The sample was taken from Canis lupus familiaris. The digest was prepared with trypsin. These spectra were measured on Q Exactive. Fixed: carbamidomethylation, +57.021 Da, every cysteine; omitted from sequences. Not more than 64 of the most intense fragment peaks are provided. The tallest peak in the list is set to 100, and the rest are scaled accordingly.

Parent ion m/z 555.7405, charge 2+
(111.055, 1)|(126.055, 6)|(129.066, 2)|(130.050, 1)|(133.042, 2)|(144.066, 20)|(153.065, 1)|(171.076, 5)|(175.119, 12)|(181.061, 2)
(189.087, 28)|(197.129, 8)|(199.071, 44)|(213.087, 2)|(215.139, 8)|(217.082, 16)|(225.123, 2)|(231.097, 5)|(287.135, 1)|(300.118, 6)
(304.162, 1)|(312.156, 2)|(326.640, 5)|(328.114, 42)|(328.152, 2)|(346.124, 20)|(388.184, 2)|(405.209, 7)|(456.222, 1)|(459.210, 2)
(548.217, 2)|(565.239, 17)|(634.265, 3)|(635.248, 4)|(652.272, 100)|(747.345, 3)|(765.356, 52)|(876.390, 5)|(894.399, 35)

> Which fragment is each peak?
* 133.04 = C(cam) immonium
* 175.12 = y1
* 189.09 = a2
* 199.07 = b2-H2O
* 213.09 = int(TE-H2O)
* 217.08 = b2
* 231.10 = int(TE)
* 287.14 = y2-NH3
* 304.16 = y2
* 326.64 = y5^2+
* 328.11 = b3-H2O
* 346.12 = b3
* 388.18 = y3-NH3
* 405.21 = y3
* 459.21 = b4
* 548.22 = y4-NH3
* 565.24 = y4
* 634.27 = y5-H2O
* 635.25 = y5-NH3
* 652.27 = y5
* 747.35 = y6-H2O
* 765.36 = y6
* 876.39 = y7-H2O
* 894.40 = y7

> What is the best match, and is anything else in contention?
DTEISCTER (99%)

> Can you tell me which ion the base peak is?
What appears at m/z 652.272 is y5, namely the last 5 residues (SCTER), charge 1+.